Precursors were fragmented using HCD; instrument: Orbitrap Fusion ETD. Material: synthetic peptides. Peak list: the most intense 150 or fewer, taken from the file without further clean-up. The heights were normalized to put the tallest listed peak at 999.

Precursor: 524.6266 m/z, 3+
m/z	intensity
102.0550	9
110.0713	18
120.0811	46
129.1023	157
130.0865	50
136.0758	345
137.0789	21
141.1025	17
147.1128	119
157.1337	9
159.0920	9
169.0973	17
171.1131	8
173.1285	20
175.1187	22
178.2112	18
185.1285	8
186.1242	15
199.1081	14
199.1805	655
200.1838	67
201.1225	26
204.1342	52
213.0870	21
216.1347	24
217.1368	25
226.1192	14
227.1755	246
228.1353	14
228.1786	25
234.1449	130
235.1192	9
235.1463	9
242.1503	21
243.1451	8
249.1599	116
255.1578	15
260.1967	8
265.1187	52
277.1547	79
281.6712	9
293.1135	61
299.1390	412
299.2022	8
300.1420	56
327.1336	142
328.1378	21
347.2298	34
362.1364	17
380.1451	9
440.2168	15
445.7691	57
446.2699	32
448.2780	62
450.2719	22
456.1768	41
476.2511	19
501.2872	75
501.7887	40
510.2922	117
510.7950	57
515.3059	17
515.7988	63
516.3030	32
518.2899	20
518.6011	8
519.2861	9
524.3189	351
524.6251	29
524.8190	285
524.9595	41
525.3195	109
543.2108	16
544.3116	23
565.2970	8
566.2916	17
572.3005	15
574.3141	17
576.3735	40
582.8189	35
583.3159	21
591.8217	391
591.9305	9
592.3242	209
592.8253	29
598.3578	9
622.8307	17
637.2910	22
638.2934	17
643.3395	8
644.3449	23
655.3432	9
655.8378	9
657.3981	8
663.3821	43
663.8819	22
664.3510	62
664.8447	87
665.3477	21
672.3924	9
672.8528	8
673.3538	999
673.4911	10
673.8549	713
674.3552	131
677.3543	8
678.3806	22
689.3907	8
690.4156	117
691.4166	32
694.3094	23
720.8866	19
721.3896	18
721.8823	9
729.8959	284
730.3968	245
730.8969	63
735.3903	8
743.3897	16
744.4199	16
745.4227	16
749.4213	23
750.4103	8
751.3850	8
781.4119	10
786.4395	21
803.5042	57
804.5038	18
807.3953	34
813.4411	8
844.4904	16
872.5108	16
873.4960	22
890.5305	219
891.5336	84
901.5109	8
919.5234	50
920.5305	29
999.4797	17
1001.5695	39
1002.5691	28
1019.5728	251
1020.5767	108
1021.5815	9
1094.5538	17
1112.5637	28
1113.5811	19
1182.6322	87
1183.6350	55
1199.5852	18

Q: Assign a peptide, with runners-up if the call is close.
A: ILYYESLNKTLSK
Probability correct: 99%

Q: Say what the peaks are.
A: [(102.0550, "imm(E)"), (129.1023, "y1-18"), (130.0865, "y1-17"), (136.0758, "imm(Y)"), (137.0789, "imm(Y) M+1"), (147.1128, "y1"), (173.1285, "int. SL-28"), (199.1805, "a2"), (200.1838, "a2 M+1"), (201.1225, "int. SL"), (216.1347, "y2-18"), (227.1755, "b2"), (228.1353, "int. LN"), (228.1786, "b2 M+1"), (234.1449, "y2"), (235.1463, "y2 M+1"), (243.1451, "int. NK"), (249.1599, "int. LY-28"), (265.1187, "int. YE-28"), (277.1547, "int. LY"), (293.1135, "int. YE"), (299.1390, "int. YY-28"), (300.1420, "int. YY-28 M+1"), (327.1336, "int. YY"), (328.1378, "int. YY M+1"), (347.2298, "y3"), (362.1364, "int. YES-18"), (380.1451, "int. YES"), (440.2168, "int. LYY"), (445.7691, "y8(2+)"), (446.2699, "y8(2+) M+1"), (448.2780, "y4"), (456.1768, "int. YYE"), (501.2872, "y9-18(2+)"), (501.7887, "y9-18(2+) M+1"), (510.2922, "y9(2+)"), (510.7950, "y9(2+) M+1"), (524.6251, "p(3+)"), (524.9595, "p(3+) M+1"), (543.2108, "int. YYES"), (576.3735, "y5"), (582.8189, "y10-18(2+)"), (583.3159, "y10-18(2+) M+1"), (591.8217, "y10(2+)"), (592.3242, "y10(2+) M+1"), (592.8253, "y10(2+) M+2"), (664.8447, "y11-17(2+)"), (665.3477, "y11-17(2+) M+1"), (673.3538, "y11(2+)"), (673.8549, "y11(2+) M+1"), (674.3552, "y11(2+) M+2"), (690.4156, "y6"), (691.4166, "y6 M+1"), (720.8866, "y12-18(2+)"), (721.3896, "y12-18(2+) M+1"), (721.8823, "y12-18(2+) M+2"), (729.8959, "y12(2+)"), (730.3968, "y12(2+) M+1"), (730.8969, "y12(2+) M+2"), (786.4395, "p(2+)"), (803.5042, "y7"), (804.5038, "y7 M+1"), (873.4960, "y8-17"), (890.5305, "y8"), (891.5336, "y8 M+1"), (1001.5695, "y9-18"), (1002.5691, "y9-18 M+1"), (1019.5728, "y9"), (1020.5767, "y9 M+1"), (1021.5815, "y9 M+2"), (1182.6322, "y10"), (1183.6350, "y10 M+1")]

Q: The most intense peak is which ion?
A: Ion y11(2+) is the peak at m/z 673.3538: the last 11 residues (YYESLNKTLSK), charge 2+.

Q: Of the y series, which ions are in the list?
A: y1, y2, y3, y4, y5, y6, y7, y8, y9, y10, y11 and y12.

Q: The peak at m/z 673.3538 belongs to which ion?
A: That's y11(2+) at m/z 673.3538, in other words the last 11 residues (YYESLNKTLSK), charge 2+.